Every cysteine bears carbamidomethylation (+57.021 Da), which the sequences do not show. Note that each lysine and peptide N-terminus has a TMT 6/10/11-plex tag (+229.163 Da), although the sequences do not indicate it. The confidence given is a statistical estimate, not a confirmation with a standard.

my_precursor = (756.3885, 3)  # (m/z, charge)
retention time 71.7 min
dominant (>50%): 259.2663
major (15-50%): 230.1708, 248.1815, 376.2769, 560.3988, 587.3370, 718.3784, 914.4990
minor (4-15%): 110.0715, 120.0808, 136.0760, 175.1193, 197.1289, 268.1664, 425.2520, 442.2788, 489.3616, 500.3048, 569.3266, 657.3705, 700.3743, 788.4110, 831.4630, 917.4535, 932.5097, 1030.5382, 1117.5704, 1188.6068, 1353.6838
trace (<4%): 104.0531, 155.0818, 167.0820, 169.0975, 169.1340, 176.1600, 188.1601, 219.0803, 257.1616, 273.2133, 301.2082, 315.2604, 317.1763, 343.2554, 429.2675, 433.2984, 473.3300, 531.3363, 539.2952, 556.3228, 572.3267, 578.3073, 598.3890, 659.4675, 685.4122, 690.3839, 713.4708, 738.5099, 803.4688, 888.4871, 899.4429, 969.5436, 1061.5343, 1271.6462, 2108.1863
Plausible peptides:
- AQASMLTM[Oxidation]ASLEMTNPAVR 99%
PTMs: oxidation on M8
Formula: C91[13C]4H164N25[15N]O31S3
Monoisotopic mass: 2266.1323 Da
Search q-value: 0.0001
Precursor neutral mass: 2266.144 Da
Fragment matches:
- 175.1193: y1
- 442.2788: y4
- 556.3228: y5
- 657.3705: y6
- 788.4110: y7
- 917.4535: y8
- 1030.5382: y9
- 1117.5704: y10
- 1188.6068: y11
- 301.2082: b1
- 429.2675: b2
- 500.3048: b3
- 587.3370: b4
- 718.3784: b5
- 831.4630: b6
- 932.5097: b7
- 257.1616: y2-NH3
- 425.2520: y4-NH3
- 539.2952: y5-NH3
- 899.4429: y8-H2O
- 1271.6462: y12-CH4SO
- 569.3266: b4-H2O
- 700.3743: b5-H2O
- 914.4990: b7-H2O
- 1061.5343: b8-H2O
- 273.2133: a1
- 690.3839: a5
- 803.4688: a6
- 268.1664: PAV internal
- 104.0531: imm. M
- 230.1708: cleaved tag

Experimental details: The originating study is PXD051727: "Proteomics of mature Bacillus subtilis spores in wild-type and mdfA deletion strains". Material from Bacillus subtilis PY79 was analysed. Recorded for this sample: strain: PY79; material: mature spores; extract: high pH reversed-phase peptide fraction; fraction: 5. The protease used was trypsin. Note that the instrument was Orbitrap Fusion.